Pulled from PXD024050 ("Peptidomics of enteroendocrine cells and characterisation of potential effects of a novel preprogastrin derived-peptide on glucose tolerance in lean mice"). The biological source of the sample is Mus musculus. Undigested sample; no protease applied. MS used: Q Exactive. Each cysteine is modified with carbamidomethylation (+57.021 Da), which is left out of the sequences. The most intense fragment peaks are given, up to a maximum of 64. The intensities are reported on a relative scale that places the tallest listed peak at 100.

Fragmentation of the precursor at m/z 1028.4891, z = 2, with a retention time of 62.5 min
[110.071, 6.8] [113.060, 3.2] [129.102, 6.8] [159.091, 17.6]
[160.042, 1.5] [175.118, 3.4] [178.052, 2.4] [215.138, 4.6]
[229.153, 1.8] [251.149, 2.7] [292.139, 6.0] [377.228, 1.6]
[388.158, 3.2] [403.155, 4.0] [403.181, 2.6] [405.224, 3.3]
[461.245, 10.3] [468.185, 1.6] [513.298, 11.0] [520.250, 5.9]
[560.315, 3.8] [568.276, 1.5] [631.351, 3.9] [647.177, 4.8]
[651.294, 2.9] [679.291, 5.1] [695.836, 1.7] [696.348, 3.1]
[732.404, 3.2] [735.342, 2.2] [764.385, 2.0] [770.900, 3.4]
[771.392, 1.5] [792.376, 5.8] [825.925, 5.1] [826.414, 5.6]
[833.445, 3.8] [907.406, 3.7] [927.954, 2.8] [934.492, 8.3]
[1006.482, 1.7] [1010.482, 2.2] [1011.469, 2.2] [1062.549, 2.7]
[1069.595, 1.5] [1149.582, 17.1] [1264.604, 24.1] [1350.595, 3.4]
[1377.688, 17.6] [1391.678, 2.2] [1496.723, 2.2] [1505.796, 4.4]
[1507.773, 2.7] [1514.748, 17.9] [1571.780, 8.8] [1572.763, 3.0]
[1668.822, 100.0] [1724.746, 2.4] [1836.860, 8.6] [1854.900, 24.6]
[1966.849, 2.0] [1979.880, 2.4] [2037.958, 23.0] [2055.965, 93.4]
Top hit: SNWPGHLDSQTTTAVGSAAR, probability 0.90
Mods: none | Chemical formula: C86H134N28O31 | Precursor mass error: -6.5 ppm | Matched intensity: 75% | Protein match: Synemin (Synm, Q70IV5) | Neutral mass: 2054.964 Da | Stretches of unproven order: S1-N2, G16-A19
Explained peaks: 110.071: imm. H | 159.091: imm. W | 175.118: y1 | 251.149: int HL | 292.139: int PGH | 388.158: b3 | 405.224: int PGHL | 461.245: y5 | 468.185: b4-NH3 | 520.250: int PGHLD | 560.315: y6 | 631.351: y7 | 651.294: a6 | 679.291: b6 | 764.385: a7 | 792.376: b7 | 833.445: y9 | 907.406: b8 | 927.954: y18++ | 934.492: y10 | 1062.549: y11 | 1149.582: y12 | 1264.604: y13 | 1377.688: y14 | 1514.748: y15 | 1571.780: y16 | 1668.822: y17 | 1854.900: y18 | 2055.965: parent